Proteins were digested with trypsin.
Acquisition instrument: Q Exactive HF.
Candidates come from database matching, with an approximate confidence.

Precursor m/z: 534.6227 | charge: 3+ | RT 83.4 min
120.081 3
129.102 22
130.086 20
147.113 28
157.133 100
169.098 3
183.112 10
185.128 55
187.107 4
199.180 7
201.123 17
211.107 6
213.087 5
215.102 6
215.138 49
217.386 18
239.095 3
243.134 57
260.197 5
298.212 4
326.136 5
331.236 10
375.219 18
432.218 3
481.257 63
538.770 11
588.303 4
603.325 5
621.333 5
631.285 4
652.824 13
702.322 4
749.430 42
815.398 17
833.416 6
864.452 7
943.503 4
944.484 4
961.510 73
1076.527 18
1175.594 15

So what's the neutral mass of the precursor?
(m/z − 1.00728) × 3 = 1600.846 Da.

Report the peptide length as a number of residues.
Residue count: 14.

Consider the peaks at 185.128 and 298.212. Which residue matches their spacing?
For a gap of 113.084, the match is leucine or isoleucine (L/I), with residue mass 113.084.

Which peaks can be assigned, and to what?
{"147.113": "y_1", "260.197": "y_2", "331.236": "y_3", "749.430": "y_6", "375.219": "y_6^2", "864.452": "y_7", "961.510": "y_8", "481.257": "y_8^2", "1076.527": "y_9", "538.770": "y_9^2", "1175.594": "y_10", "588.303": "y_10^2", "652.824": "y_11^2", "185.128": "b_2", "298.212": "b_3", "129.102": "y_1-H2O", "130.086": "y_1-NH3", "943.503": "y_8-H2O", "944.484": "y_8-NH3", "157.133": "a_2", "187.107": "internal-VD-CO", "213.087": "internal-DP", "215.102": "internal-VD", "215.138": "internal-LE-CO", "243.134": "internal-LE", "631.285": "internal-PDFRD", "702.322": "internal-PDFRDA", "120.081": "immonium F"}

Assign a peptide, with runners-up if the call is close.
1) ALLEVDPDFRDALK	99%

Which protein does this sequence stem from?
Small ribosomal subunit protein uS9 (rpsI, Q8DW97), residues 86 to 99.

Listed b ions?
b2 and b3.